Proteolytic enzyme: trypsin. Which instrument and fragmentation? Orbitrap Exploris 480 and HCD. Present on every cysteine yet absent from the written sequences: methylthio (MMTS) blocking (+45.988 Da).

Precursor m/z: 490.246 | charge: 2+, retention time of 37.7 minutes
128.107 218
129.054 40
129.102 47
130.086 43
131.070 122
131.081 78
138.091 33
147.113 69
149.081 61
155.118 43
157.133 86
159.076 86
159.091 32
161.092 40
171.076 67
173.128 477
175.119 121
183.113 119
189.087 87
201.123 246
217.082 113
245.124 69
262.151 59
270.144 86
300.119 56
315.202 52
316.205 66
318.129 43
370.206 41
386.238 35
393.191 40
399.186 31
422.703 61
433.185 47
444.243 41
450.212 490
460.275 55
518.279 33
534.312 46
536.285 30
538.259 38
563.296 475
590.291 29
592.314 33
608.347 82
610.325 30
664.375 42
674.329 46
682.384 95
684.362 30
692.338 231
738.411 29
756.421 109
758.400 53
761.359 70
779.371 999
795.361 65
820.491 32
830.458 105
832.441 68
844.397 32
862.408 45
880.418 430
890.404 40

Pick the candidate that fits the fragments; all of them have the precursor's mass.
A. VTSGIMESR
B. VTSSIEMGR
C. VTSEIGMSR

Choose C, VTSEIGMSR. Counting the matched b and y ions gives 6 for A, 5 for B and 9 for C.

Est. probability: 99%
Annotated peaks:
| m/z | ion |
|---|---|
| 161.092 | TS-CO internal |
| 171.076 | TS-H2O internal |
| 173.128 | a2 |
| 175.119 | y1 |
| 183.113 | b2-H2O |
| 189.087 | TS internal |
| 201.123 | b2 |
| 217.082 | SE internal |
| 245.124 | y2-NH3 |
| 262.151 | y2 |
| 270.144 | b3-H2O |
| 300.119 | TSE-H2O internal |
| 318.129 | TSE internal |
| 393.191 | y3 |
| 399.186 | b4-H2O |
| 433.185 | y4-NH3 |
| 450.212 | y4 |
| 563.296 | y5 |
| 674.329 | y6-H2O |
| 692.338 | y6 |
| 761.359 | y7-H2O |
| 779.371 | y7 |
| 862.408 | y8-H2O |
| 880.418 | y8 |